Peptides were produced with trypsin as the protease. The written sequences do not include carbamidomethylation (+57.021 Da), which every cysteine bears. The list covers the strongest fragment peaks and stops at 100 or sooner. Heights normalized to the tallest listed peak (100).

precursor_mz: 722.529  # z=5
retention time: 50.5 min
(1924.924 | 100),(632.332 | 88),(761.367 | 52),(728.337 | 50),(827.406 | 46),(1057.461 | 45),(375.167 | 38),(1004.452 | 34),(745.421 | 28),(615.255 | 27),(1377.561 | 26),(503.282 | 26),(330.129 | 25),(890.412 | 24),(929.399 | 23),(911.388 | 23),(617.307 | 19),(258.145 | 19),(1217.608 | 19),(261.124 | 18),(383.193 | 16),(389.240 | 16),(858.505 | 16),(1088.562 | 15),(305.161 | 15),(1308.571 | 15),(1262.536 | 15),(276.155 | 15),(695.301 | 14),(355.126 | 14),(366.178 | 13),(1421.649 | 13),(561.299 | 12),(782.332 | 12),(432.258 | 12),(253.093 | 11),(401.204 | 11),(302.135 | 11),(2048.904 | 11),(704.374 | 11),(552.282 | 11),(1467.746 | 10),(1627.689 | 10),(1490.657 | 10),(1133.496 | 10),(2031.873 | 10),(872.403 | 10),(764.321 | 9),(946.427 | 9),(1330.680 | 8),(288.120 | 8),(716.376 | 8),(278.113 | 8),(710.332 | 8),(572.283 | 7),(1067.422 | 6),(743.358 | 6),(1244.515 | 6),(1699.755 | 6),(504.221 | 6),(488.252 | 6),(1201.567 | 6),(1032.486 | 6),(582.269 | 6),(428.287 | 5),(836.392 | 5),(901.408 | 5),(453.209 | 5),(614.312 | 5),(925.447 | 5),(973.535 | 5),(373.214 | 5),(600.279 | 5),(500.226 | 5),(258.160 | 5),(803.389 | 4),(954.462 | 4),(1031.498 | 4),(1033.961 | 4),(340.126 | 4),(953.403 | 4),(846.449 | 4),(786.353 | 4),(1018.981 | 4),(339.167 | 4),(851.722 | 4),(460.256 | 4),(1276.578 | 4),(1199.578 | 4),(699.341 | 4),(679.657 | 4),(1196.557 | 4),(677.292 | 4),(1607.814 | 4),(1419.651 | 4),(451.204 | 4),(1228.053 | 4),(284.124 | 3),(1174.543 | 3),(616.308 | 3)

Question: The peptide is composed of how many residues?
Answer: 30 amino acid residues.

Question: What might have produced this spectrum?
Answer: DDVIDHSFQPYNIQTHAHLDEENEEENLEK (almost certain, 99%)

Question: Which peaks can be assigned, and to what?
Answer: {"y6": 761.367, "b9": 1057.461, "internal PYN": 375.167, "y8": 1004.452, "y11": 1377.561, "y4": 503.282, "b3": 330.129, "y7": 890.412, "b8": 929.399, "b8-H2O": 911.388, "y2-H2O": 258.145, "internal PY": 261.124, "y3": 389.240, "y10": 1262.536, "y2": 276.155, "b6": 695.301, "internal IDH": 366.178, "b7": 782.332, "internal DH": 253.093, "a3": 302.135, "y12": 1490.657, "y9": 1133.496, "y7-H2O": 872.403, "b7-H2O": 764.321, "internal YN": 278.113, "y6-H2O": 743.358, "y10-H2O": 1244.515, "internal PYNI": 488.252, "a8": 901.408, "internal IDHS": 453.209, "y5-H2O": 614.312, "internal HSFQ": 500.226, "internal DHS": 340.126, "y21 2+": 1276.578, "b6-H2O": 677.292, "y20 2+": 1228.053, "internal PYNIQ": 616.308}
Likely also present: LQNEVDHLEDDLLAEKER, charge 3, m/z 722.69; its peaks: y3 432.258, y4 561.299, y5 632.332, y6 745.421, b7 836.392, y7 858.505, y8 973.535, y9 1088.562, y10 1217.608, b11 1308.571, y11 1330.680, b12 1421.649, y12 1467.746, y16 1924.924